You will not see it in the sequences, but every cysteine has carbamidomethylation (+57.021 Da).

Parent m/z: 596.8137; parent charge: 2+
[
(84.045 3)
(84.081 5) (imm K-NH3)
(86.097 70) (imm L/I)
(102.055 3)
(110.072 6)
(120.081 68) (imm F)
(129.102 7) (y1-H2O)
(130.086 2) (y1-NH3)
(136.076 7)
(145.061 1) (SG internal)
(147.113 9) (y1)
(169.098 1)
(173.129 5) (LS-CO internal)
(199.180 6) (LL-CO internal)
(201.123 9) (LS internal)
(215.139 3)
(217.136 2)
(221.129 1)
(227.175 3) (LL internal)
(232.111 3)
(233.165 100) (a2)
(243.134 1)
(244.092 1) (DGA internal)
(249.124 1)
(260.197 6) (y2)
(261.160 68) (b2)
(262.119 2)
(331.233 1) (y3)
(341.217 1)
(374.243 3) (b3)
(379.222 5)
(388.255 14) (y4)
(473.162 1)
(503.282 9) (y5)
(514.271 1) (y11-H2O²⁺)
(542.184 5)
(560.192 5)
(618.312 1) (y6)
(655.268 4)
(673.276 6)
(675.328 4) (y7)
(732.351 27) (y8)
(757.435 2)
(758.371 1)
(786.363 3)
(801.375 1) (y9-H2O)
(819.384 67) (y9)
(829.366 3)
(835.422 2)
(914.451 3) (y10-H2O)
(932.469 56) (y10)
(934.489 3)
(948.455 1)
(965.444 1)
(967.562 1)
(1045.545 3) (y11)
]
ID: FLLSGGDDGALK
Confidence: 99%
Could also be: none
PTMs: none
Formula: C53H85N13O18
Monoisotopic mass: 1191.6136 Da
Precursor error: -0.6 ppm
Intensity explained: 87%
Bonds covered: 11 of 11
Protein match: Glutamate-rich WD repeat-containing protein 1 (GRWD1, Q9BQ67)

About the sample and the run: The sample was sourced from Homo sapiens. The sample: run type: fraction series; strain: Hep3B; material: cells; health: hepatocellular carcinoma; method: Q Exactive, data-dependent LC-MS/MS; fraction: fraction 8. Fragmented using HCD.